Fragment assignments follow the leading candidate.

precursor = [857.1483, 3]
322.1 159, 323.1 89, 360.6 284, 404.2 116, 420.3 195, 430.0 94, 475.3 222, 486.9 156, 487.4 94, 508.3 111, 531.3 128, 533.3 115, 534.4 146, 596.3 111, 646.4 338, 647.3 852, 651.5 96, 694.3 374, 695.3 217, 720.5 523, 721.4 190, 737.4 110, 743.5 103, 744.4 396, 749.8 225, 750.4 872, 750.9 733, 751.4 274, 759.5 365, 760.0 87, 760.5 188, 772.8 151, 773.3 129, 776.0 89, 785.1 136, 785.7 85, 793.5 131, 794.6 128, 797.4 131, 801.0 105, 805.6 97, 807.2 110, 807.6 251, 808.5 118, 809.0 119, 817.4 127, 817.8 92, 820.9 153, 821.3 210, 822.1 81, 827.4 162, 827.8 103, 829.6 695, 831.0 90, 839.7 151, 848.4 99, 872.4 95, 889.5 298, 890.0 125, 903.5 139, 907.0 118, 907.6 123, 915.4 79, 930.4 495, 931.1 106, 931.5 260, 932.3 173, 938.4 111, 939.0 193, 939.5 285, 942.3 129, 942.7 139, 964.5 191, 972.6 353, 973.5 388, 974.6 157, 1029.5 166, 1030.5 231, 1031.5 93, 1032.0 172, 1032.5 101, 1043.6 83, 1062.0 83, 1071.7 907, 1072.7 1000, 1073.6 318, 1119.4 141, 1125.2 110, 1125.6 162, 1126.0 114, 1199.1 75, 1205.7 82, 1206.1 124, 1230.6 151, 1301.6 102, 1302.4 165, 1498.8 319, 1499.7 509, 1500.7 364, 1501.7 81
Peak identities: 322.1 is y2 | 508.3 is y4 | 694.3 is y6 | 793.5 is y7 | 930.4 is y8 | 1029.5 is y9 | 1498.8 is y14 | 749.8 is y14^2 | 531.3 is b2 | 759.5 is b4 | 915.4 is b6 | 972.6 is b7 | 1071.7 is b8 | 889.5 is b15^2 | 1125.6 is y10-17 | 695.3 is y6 M+1
Leading candidate: [TMTpro]-LILDVGGVPTASLVHVGEGEFR [firm]
Formula: C110[13C]7H190N28[15N]2O34 | Intensity explained: 21% | Cleavages seen: 11 of 21 | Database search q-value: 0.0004 | From protein: Aspartyl/asparaginyl beta-hydroxylase-related dioxygenase (KY5_0479c, A0A291Q1V8) | Protein positions: 260-281 | Organism: Streptomyces formicae | Residues whose order the peaks leave open: L1-I2, L3-D4, V5-G6, P9-L13, G17-E18, G19-E20, F21-R22

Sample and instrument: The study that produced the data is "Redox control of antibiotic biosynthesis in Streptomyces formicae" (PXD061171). Organism: Streptomyces formicae. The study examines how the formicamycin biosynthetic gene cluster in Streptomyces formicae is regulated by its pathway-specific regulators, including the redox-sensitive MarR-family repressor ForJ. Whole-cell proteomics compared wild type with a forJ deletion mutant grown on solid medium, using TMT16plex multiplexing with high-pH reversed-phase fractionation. The sample: material: whole-cell biomass; medium: SFM agar; time: 5 days growth. Digested with trypsin. Peptides were fragmented with CID and the spectra were recorded on Orbitrap Eclipse. Fragment masses are of low resolution, good to about 0.5 m/z.